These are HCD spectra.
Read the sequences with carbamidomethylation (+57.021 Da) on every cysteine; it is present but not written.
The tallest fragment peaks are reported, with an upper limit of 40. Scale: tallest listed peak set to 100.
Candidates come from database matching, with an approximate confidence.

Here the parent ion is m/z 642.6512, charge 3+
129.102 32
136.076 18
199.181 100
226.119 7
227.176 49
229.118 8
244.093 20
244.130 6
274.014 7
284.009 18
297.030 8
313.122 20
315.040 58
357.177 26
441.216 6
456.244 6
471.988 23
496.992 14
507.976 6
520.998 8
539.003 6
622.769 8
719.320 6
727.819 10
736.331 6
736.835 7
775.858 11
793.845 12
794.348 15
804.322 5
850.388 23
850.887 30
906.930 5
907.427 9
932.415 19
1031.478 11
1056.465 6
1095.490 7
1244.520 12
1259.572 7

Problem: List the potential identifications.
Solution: LLLDQVGMKENEDKYM
Posterior probability: 0.99
Not ruled out: nothing close

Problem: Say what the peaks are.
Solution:
mz,ion
136.076,immonium Y
199.181,a2
227.176,b2
229.118,internal LD
244.093,internal DQ
244.130,internal DK
313.122,y2
357.177,internal LDQ
441.216,y3
456.244,internal LDQV
622.769,y10²⁺
727.819,y12-NH3²⁺
736.331,y12²⁺
736.835,y12²⁺ isotope
793.845,y13²⁺
794.348,y13²⁺ isotope
850.388,y14²⁺
850.887,y14²⁺ isotope
906.930,y15²⁺
907.427,y15²⁺ isotope
1056.465,y8
1244.520,y10

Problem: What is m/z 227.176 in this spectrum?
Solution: m/z 227.176, ion b2, the first 2 residues (LL), charge 1+.

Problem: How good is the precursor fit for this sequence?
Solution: A theoretical m/z of 642.6498 puts the error at +2.2 ppm.

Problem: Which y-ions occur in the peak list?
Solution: y2, y3, y8, y10, y12, y13, y14 and y15.

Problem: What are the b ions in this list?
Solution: b2.